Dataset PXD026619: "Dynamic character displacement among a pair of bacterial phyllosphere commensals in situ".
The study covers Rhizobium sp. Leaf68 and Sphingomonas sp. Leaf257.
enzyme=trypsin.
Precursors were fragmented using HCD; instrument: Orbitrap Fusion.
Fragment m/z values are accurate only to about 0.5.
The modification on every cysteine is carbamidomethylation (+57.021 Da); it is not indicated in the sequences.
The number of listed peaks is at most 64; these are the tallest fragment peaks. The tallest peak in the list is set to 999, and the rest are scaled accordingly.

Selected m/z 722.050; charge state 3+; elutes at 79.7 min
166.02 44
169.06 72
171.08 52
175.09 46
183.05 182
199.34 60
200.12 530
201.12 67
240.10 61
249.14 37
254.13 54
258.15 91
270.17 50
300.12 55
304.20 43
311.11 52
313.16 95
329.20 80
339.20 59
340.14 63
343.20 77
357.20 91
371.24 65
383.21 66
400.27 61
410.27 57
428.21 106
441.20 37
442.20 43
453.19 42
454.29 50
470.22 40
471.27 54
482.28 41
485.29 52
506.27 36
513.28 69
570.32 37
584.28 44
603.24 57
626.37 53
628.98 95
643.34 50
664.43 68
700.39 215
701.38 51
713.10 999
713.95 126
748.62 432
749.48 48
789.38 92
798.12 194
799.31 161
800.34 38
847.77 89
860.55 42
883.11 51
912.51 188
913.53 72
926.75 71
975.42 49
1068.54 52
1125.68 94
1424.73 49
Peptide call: AQISAVVAPAMGGVIVGHEMAR [secure, 99%]
PTMs: none
Share of listed intensity explained: 65%
Cleavages seen: 16 of 21
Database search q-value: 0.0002
Order taken from the database: A1-Q2, G13-V14, I15-V16, E19-A21
Matched peaks: y_1 at 175.09 | y_4 at 506.27 | y_5 at 643.34 | y_6 at 700.39 | y_8 at 912.51 | y_10 at 1068.54 | y_11 at 1125.68 | y_12^2+ at 628.98 | y_13^2+ at 664.43 | y_14 at 1424.73 | y_14^2+ at 713.10 | y_15^2+ at 748.62 | y_16^2+ at 798.12 | y_17^2+ at 847.77 | y_18^2+ at 883.11 | y_19^2+ at 926.75 | b_2 at 200.12 | b_3 at 313.16 | b_4 at 400.27 | b_5 at 471.27 | b_6 at 570.32 | y_5-NH3 at 626.37 | b_2-NH3 at 183.05 | b_4-NH3 at 383.21 | b_5-H2O at 453.19 | b_5-NH3 at 454.29 | y_16-NH3^2+ or y_16-H2O^2+ at 789.38 | y_6 13C at 701.38 | y_8 13C at 913.53